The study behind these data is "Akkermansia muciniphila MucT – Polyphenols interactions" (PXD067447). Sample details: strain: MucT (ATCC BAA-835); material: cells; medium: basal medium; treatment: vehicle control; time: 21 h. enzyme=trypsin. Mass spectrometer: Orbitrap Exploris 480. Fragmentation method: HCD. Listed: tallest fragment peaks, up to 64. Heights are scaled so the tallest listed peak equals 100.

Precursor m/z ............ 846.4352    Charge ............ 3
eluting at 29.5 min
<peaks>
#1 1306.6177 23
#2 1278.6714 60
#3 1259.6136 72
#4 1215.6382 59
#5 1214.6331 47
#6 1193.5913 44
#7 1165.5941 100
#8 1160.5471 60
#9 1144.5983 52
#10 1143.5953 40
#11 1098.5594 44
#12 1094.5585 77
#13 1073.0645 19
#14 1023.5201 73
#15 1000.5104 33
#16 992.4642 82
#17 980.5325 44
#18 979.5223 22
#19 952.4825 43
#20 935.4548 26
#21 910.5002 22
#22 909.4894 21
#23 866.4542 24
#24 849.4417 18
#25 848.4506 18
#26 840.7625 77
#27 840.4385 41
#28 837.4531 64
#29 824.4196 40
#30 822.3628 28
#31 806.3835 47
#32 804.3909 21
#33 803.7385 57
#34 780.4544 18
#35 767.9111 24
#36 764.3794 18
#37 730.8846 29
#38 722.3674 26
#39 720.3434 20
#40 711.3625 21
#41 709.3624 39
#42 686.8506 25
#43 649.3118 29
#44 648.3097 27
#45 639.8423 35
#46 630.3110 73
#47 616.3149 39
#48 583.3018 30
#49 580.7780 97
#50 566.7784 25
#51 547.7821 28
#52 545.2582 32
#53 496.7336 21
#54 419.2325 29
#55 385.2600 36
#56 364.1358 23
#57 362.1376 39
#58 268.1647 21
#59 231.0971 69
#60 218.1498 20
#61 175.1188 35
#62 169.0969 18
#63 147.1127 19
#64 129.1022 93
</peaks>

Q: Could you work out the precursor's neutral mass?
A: The value is 2536.284 Da, the product of (m/z − 1.00728) and 3.

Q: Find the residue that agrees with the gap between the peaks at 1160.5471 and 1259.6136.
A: Spacing 99.0665 -> valine (V), residue mass 99.0684.

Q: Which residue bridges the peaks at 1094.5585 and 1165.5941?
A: With a residue mass of 71.0371, alanine (A) matches the gap of 71.0356.

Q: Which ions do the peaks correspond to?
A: 147.1127 (y1) | 709.3624 (y5) | 837.4531 (y6) | 419.2325 (y6 2+) | 952.4825 (y7) | 1023.5201 (y8) | 1094.5585 (y9) | 547.7821 (y9 2+) | 1165.5941 (y10) | 583.3018 (y10 2+) | 1278.6714 (y11) | 639.8423 (y11 2+) | 866.4542 (y15 2+) | 806.3835 (b7) | 992.4642 (b8) | 496.7336 (b8 2+) | 545.2582 (b9 2+) | 1160.5471 (b10) | 580.7780 (b10 2+) | 1259.6136 (b11) | 630.3110 (b11 2+) | 686.8506 (b12 2+) | 722.3674 (b13 2+) | 129.1022 (y1-H2O) | 935.4548 (y7-NH3) | 840.7625 (precursor-NH3 3+) | 169.0969 (internal-PA) | 268.1647 (internal-PAV)

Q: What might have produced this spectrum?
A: FTSARQDWPAVIAAADKYRENK
Confidence: 99%

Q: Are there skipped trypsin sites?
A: Missed after R5, K17 and R19; count 3.

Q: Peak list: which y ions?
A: y1, y5, y6, y7, y8, y9, y10, y11 and y15.

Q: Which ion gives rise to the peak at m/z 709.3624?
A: m/z 709.3624 corresponds to y5, i.e. the last 5 residues (YRENK), charge 1+.